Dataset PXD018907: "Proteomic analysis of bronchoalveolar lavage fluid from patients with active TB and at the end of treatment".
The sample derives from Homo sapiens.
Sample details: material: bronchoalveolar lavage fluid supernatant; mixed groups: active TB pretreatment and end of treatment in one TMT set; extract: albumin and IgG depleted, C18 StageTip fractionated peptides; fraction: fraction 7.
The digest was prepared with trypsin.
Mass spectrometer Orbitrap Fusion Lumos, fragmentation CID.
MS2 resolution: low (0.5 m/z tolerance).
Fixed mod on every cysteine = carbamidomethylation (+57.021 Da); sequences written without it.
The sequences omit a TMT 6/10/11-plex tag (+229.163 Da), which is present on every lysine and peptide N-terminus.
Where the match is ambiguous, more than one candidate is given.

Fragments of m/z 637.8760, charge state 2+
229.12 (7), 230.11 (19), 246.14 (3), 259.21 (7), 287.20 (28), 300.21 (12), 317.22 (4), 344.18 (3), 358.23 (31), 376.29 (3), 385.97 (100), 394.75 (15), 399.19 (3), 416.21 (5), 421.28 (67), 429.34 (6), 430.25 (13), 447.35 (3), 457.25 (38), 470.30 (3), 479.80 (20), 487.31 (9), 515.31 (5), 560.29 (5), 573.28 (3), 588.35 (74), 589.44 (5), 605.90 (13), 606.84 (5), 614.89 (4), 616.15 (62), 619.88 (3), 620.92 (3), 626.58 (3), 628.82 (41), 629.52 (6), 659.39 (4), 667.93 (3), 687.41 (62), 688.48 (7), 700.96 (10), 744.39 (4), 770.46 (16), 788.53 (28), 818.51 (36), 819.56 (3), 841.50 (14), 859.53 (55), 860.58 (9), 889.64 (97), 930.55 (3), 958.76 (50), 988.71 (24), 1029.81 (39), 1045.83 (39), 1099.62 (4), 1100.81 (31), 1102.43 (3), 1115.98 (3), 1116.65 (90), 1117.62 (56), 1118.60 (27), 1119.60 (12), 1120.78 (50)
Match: GVAMVTAVAAR - 0.99
Modifications: only the fixed ones
Calculated monoisotopic mass: 1273.7379 Da
Intensity explained: 47%
Bond coverage: 9 of 10
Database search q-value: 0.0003
Source protein: Hexokinase-3 (HK3, P52790)
Neutral mass: 1273.737 Da
Interpreted peaks:
- y_2-NH3, 229.12
- y_2, 246.14
- a_1, 259.21
- b_1, 287.20
- y_3-NH3, 300.21
- y_3, 317.22
- a_2, 358.23
- y_4-NH3, 399.19
- y_4, 416.21
- a_3, 429.34
- b_3, 457.25
- y_5-NH3, 470.30
- y_5, 487.31
- a_4, 560.29
- y_6 or b_4, 588.35
- parent-H2O²⁺, 628.82
- y_7, 687.41
- y_7+i, 688.48
- b_6-H2O, 770.46
- b_6, 788.53
- y_8, 818.51
- y_8+i, 819.56
- b_7-H2O, 841.50
- b_7, 859.53
- b_7+i, 860.58
- y_9, 889.64
- y_10, 988.71
- b_10, 1100.81